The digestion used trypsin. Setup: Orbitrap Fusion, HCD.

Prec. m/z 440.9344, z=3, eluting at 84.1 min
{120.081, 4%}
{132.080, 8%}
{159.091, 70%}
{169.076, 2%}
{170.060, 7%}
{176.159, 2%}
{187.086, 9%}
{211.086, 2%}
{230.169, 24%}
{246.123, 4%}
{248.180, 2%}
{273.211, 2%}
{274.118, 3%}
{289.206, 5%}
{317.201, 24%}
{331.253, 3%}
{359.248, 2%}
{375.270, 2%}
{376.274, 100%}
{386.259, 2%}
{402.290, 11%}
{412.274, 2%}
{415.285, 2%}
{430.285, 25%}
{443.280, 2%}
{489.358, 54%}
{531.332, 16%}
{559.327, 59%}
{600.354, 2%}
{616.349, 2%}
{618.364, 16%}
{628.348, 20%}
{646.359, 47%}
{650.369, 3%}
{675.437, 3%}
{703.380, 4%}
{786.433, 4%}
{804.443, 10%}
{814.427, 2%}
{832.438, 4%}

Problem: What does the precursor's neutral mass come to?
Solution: The m/z less the proton mass (1.00728), all multiplied by 3, is 1319.781 Da.

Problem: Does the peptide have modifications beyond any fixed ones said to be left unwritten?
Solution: Yes, it carries a TMT 6/10/11-plex tag on the N-terminus and a TMT 6/10/11-plex tag on K7.

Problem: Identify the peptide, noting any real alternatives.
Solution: (+229.16)-SLESWIK(+229.16)
Match probability: 98%

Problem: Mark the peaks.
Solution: 376.274 y(1)+ | 159.091 imm. W | 559.327 b(3)+ | 489.358 y(2)+ | 646.359 b(4)+ | 430.285 b(2)+ | 230.169 cleaved tag | 317.201 b(1)+ | 628.348 b(4)-H2O+ | 618.364 a(4)+ | 531.332 a(3)+ | 402.290 a(2)+ | 804.443 a(5)+ | 289.206 a(1)+ | 246.123 internal-SW-CO | 832.438 b(5)+ | 675.437 y(3)+ | 274.118 internal-SW | 814.427 b(5)-H2O+ | 359.248 y(1)-NH3+ | 412.274 b(2)-H2O+